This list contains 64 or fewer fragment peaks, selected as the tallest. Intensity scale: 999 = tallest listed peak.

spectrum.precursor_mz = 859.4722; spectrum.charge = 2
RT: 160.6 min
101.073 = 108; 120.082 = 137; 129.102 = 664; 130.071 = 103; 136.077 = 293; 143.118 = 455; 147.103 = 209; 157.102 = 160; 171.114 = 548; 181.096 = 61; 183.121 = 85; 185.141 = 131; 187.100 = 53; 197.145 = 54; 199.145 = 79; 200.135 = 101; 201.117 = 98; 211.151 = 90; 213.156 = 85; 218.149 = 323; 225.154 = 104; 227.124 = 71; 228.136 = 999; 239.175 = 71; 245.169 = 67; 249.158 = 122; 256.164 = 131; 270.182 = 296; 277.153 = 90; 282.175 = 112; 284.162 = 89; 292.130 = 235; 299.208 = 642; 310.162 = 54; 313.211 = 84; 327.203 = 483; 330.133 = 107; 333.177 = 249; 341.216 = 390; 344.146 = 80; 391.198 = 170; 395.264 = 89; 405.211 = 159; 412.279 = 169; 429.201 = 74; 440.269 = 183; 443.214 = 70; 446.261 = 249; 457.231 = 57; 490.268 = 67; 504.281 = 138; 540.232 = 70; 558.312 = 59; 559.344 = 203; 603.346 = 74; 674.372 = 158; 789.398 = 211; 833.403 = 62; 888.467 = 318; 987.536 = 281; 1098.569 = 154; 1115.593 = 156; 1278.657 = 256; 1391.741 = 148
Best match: AVGVLYQVVDDILDAK [99%]
Precursor error: +0.0 ppm | Explained intensity: 73% | Residues whose order the peaks leave open: A1-V2, A15-K16
Interpreted peaks: 129.102 (y1-18), 136.077 (immonium Y), 143.118 (a2), 171.114 (b2), 199.145 (int VV), 218.149 (y2), 228.136 (b3), 249.158 (int LY-28), 256.164 (int VGV), 270.182 (int GVL), 277.153 (int LY), 292.130 (int YQ), 299.208 (a4), 327.203 (b4), 333.177 (y3), 344.146 (int DDI), 391.198 (int YQV), 405.211 (int LYQ), 429.201 (int VVDD), 443.214 (int VDDI), 446.261 (y4), 457.231 (int DDIL), 490.268 (int YQVV), 504.281 (int VLYQ), 559.344 (y5), 603.346 (b6), 674.372 (y6), 789.398 (y7), 888.467 (y8), 987.536 (y9), 1098.569 (y10-17), 1115.593 (y10), 1278.657 (y11), 1391.741 (y12)

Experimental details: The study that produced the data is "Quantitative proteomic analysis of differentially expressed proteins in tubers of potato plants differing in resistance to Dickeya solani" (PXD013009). Species sampled: Solanum tuberosum. The study compares tuber proteomes of potato cultivars and diploid Solanum hybrid clones that are highly resistant or susceptible to the soft-rot bacterium Dickeya solani. Tubers were wounded and inoculated with bacteria, mock-inoculated with water, or left intact, and sampled 8 hours later for label-free proteomics. Sample conditions: material: tuber tissue. The proteins had been digested by trypsin. The mass spectrometer used for acquisition was Q Exactive.